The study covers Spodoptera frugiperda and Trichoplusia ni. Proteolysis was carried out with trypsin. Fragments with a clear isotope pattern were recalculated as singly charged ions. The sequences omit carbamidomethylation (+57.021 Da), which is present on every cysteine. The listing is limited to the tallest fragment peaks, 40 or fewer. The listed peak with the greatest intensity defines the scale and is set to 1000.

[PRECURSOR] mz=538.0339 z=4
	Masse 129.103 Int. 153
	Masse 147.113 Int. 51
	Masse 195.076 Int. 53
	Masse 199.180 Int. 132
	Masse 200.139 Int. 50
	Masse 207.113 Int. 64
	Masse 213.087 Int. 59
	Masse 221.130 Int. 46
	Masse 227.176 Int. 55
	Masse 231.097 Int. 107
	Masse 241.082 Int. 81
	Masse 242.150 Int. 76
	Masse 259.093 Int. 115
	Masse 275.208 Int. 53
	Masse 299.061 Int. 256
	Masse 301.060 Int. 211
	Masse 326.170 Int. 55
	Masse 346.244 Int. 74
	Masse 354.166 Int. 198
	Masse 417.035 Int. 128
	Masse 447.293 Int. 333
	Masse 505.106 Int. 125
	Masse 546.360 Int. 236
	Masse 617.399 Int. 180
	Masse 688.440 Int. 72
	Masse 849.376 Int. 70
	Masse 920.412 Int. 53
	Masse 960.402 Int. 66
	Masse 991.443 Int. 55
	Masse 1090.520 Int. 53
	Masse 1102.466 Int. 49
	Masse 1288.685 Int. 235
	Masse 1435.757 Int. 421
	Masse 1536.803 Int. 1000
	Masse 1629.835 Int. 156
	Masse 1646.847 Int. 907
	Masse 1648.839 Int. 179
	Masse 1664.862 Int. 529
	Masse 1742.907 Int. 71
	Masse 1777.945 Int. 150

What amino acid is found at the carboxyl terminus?
Lysine [K].

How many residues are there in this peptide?
A total of 19 residues.

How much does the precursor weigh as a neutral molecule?
It is 2148.106 Da, since (m/z − 1.00728) × 4 gives that value.

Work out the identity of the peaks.
147.11 is y1 +K, 275.21 is y2 +K, 346.24 is y3 +A, 447.29 is y4 +T, 546.36 is y5 +V, 617.40 is y6 +A, 688.44 is y7 +A, 1288.69 is y12, 1435.76 is y13 +F, 1536.80 is y14 +T, 1664.86 is y15 +Q, 1777.95 is y16 +L, 259.09 is b2 +EE, 129.10 is y1-18, 1646.85 is y15-18, 241.08 is b2-18, 354.17 is b3-18, 231.10 is a2, 199.18 is int(LL-28), 200.14 is int(AK), 227.18 is int(LL), 242.15 is int(LQ)

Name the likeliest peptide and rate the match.
EELLQTFAREDEAAVTAKK
Match confidence: high, 99%

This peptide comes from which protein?
Ribosomal protein L19 (SFRICE_022340, A0A2H1VY06, Spodoptera frugiperda), residues 182 to 200; it is shared, with other genes numbering 1.

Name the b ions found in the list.
b2.

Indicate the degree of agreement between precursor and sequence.
The m/z should be 538.0338 in theory, so the error is +0.1 ppm.